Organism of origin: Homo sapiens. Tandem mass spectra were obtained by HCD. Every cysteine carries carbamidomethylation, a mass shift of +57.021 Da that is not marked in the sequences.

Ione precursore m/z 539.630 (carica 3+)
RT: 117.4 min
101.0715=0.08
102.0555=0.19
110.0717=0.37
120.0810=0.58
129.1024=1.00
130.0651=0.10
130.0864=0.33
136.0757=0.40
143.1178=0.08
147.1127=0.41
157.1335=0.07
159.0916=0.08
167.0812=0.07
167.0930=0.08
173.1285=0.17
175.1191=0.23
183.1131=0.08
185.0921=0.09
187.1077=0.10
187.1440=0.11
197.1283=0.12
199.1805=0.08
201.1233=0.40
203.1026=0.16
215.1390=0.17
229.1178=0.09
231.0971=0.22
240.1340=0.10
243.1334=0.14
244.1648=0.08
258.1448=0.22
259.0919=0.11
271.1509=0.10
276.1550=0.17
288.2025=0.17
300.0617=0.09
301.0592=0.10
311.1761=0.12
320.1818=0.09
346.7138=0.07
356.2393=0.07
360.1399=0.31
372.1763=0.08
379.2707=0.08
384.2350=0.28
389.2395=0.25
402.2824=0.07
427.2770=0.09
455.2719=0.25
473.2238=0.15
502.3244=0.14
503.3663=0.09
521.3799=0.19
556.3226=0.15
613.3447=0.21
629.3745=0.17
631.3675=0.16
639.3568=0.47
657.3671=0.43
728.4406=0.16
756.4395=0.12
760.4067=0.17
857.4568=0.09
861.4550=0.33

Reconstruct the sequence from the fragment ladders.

The precursor sits at m/z 539.630 with charge 3+, so the neutral mass is 1615.868 Da.

y ions read from the C-terminal end; the starting point is water plus a proton (19.018):
y1 147.1127: +128.0949 = K
y2 276.1550: +129.0423 = E
y3 389.2395: +113.0845 = L/I
y4 502.3244: +113.0849 = L/I
y5 631.3675: +129.0431 = E
y6 760.4067: +129.0392 = E
y7 861.4550: +101.0483 = T
How far from the last y ion to MH+? 755.42 = an open gap

For the b series, read from the N-terminus and start from a proton (1.007):
b2 271.1509: +270.1436 = a gap that may be N + R (this step gives no order)
b3 384.2350: +113.0841 = L/I
b4 455.2719: +71.0369 = A
b5 556.3226: +101.0507 = T
b6 657.3671: +101.0445 = T
b7 756.4395: +99.0724 = V

Reading, N- to C-terminus: {270.1436}LATTVTEELLEK (unresolved stretches are given as masses). Each L may be isoleucine.

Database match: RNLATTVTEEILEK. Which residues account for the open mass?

270.1436: RN, 270.144 by calculation
Calculated mass 1615.878 Da; observed 1615.868 Da.

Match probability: 0.90
Assigned peaks: Imm-E at 102.0555 | y1-H2O at 129.1024 | y1-NH3 at 130.0864 | y1 at 147.1127 | y2-H2O at 258.1448 | b2 at 271.1509 | y2 at 276.1550 | b6-H2O²⁺ at 320.1818 | a3 at 356.2393 | internal TEE at 360.1399 | internal EEI at 372.1763 | b3 at 384.2350 | y3 at 389.2395 | a4 at 427.2770 | b4 at 455.2719 | internal TEEI at 473.2238 | y4 at 502.3244 | b5 at 556.3226 | a6 at 629.3745 | y5 at 631.3675 | b6-H2O at 639.3568 | b6 at 657.3671 | a7 at 728.4406 | b7 at 756.4395 | y6 at 760.4067 | y7 at 861.4550